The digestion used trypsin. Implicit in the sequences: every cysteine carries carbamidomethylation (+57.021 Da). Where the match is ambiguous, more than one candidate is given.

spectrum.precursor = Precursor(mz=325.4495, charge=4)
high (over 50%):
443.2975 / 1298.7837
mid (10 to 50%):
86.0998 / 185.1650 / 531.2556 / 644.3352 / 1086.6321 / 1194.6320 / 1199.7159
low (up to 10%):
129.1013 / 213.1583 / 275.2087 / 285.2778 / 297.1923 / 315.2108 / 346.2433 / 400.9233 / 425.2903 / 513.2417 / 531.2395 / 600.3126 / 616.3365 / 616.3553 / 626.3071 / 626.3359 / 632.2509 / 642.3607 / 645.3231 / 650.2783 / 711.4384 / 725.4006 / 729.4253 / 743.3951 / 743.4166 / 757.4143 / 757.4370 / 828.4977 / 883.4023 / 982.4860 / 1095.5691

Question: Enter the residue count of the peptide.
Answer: 12 amino acid residues.

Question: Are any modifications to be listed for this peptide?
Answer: No.

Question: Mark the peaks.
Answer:
275.2087  y2
346.2433  y3
443.2975  y4
1086.6321  y10
1199.7159  y11
213.1583  b2
642.3607  b6
743.3951  b7
129.1013  y1-H2O
425.2903  y4-H2O
725.4006  b7-H2O
185.1650  a2
1298.7837  prec
297.1923  internal-PAK

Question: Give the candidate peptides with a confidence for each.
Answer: VIDRGTTIPAKK (prob. 99%)

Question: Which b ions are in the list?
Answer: b2, b6 and b7.